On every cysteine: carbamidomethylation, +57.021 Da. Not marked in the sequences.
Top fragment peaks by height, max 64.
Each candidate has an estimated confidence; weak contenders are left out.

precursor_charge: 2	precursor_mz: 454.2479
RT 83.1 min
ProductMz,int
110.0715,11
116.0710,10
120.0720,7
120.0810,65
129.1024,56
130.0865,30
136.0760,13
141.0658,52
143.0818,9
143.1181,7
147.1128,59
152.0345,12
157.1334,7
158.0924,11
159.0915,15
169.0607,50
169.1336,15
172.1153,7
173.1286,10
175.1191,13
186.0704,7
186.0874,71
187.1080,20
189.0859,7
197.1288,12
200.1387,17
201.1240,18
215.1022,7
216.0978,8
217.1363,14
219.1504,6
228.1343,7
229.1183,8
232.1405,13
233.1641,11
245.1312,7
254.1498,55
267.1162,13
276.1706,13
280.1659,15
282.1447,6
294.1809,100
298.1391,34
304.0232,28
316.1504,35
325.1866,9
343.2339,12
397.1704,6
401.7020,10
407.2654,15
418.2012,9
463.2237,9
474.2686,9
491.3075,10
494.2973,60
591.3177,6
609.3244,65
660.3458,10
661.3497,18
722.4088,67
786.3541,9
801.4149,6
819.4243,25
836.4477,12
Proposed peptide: ANLDSLFK
Probability correct: 99%
Other candidates: none in contention
Mods: none
Chemical formula: C41H66N10O13
Mass error: +0.2 ppm
Backbone bonds with an ion: 7 of 7
Measured neutral mass: 906.481 Da
Order taken from the database: none
Matched peaks: 294.1809 y2, 186.0874 b2, 722.4088 y6, 120.0810 Imm-F, 609.3244 y5, 494.2973 y4, 147.1128 y1, 129.1024 y1-18, 169.0607 b2-17, 316.1504 internal LDS, 298.1391 internal LDS-18, 130.0865 y1-17, 819.4243 y7-17, 201.1240 internal SL, 200.1387 internal NL-28, 407.2654 y3, 276.1706 y2-18, 836.4477 y7, 158.0924 a2, 173.1286 internal SL-28, 229.1183 internal LD, 228.1343 internal NL, 282.1447 b3-17, 591.3177 y5-18, 397.1704 b4-17

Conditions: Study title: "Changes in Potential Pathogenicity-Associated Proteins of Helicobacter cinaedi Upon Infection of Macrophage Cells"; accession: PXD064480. The sample was taken from Helicobacter cinaedi CCUG 18818 = ATCC BAA-847. The sample: strain: ATCC BAA-847. Digestion protease: trypsin. Spectra were acquired on Q Exactive HF.